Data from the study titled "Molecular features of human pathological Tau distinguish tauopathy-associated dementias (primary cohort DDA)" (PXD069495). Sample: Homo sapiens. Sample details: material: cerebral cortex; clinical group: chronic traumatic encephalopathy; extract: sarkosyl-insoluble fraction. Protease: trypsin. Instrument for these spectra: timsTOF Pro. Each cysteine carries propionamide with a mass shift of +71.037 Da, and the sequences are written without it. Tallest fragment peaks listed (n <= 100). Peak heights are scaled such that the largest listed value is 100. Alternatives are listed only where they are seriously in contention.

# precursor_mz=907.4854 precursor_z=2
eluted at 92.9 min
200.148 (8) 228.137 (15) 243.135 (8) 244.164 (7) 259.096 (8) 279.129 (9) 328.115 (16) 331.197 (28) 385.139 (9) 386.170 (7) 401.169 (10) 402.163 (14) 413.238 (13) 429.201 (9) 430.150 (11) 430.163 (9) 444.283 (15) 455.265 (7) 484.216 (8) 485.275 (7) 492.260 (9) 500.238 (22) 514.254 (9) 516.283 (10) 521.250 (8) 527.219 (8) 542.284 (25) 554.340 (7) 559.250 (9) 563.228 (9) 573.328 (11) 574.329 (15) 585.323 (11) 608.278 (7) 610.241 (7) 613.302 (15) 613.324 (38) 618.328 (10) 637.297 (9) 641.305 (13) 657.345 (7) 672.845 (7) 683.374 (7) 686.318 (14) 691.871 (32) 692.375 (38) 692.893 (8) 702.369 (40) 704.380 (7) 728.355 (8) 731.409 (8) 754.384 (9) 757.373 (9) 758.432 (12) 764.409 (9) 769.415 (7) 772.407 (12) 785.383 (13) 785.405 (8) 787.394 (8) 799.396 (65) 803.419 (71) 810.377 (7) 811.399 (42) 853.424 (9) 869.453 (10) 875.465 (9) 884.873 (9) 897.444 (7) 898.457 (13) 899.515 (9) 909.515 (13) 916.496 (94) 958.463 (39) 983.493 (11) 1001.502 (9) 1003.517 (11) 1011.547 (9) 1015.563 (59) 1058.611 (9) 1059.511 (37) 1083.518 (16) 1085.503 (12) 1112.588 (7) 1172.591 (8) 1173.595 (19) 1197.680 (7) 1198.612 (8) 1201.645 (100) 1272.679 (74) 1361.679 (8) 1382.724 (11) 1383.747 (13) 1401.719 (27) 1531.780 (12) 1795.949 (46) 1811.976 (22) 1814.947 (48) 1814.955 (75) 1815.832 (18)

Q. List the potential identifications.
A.
* LVAEEAWVLTEELSPK, 0.99

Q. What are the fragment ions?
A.
m/z 244.164: y2
m/z 331.197: y3
m/z 413.238: b4
m/z 444.283: y4
m/z 542.284: b5
m/z 573.328: y5
m/z 585.323: a6
m/z 613.324: b6
m/z 702.369: y6
m/z 757.373: y13-NH3²⁺
m/z 785.405: y7-H2O
m/z 799.396: b7
m/z 803.419: y7
m/z 898.457: b8
m/z 916.496: y8
m/z 1011.547: b9
m/z 1015.563: y9
m/z 1112.588: b10
m/z 1201.645: y10
m/z 1272.679: y11
m/z 1401.719: y12

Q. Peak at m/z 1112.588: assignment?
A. The ion b10 accounts for m/z 1112.588: the first 10 residues (LVAEEAWVLT), charge 1+.

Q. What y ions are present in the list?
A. y2, y3, y4, y5, y6, y7, y8, y9, y10, y11 and y12.

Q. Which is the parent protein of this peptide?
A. BAI1-associated protein 3 (BAIAP3, O94812), residues 638 to 653.

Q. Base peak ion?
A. The signal at m/z 1201.645 is annotated y10: the last 10 residues (WVLTEELSPK), charge 1+.